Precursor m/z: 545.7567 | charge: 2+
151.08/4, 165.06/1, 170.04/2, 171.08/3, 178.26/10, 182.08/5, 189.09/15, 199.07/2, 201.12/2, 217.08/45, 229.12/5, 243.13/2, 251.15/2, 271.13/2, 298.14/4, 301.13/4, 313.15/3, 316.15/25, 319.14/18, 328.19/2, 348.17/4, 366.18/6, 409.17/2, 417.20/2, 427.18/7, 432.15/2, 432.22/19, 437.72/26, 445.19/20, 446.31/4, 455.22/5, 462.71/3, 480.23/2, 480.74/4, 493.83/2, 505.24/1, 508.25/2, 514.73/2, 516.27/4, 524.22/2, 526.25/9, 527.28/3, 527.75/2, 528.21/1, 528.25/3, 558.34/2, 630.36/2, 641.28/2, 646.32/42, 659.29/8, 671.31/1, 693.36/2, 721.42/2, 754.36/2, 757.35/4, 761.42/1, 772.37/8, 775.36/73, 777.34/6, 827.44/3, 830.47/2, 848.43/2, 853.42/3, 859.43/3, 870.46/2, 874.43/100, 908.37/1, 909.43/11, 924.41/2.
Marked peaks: 182.08: y1 +Y; 319.14: y2 +H; 432.22: y3 +I; 646.32: y5 +VD; 775.36: y6 +E; 874.43: y7 +V; 437.72: y7++; 217.08: b2 +SE; 316.15: b3 +V; 445.19: b4 +E; 659.29: b6 +VD; 772.37: b7 +I; 909.43: b8 +H; 455.22: b8++; 301.13: y2-H2O; 757.35: y6-H2O; 199.07: b2-H2O; 298.14: b3-H2O; 427.18: b4-H2O; 526.25: b5-H2O; 641.28: b6-H2O; 754.36: b7-H2O; 189.09: a2; 417.20: a4; 201.12: EV-CO internal; 229.12: EV internal; 251.15: IH internal; 328.19: VEV internal; 366.18: DIH internal
Leading candidate: SEVEVDIHY
Posterior probability: 99%
Modified residues: none
Calculated mass: 1089.4979 Da
Precursor mass error: +0.9 ppm
Bonds covered: 6 of 8
Organism: Homo sapiens
Precursor neutral mass: 1089.499 Da

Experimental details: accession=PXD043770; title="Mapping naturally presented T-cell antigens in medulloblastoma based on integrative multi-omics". Source species: Homo sapiens. Sample conditions: material: brain tumor tissue; clinical group: medulloblastoma; extract: HLA class I immunoprecipitation (W6/32). No protease was added before measurement. Peptides were fragmented with CID and the spectra were recorded on Orbitrap Fusion Lumos.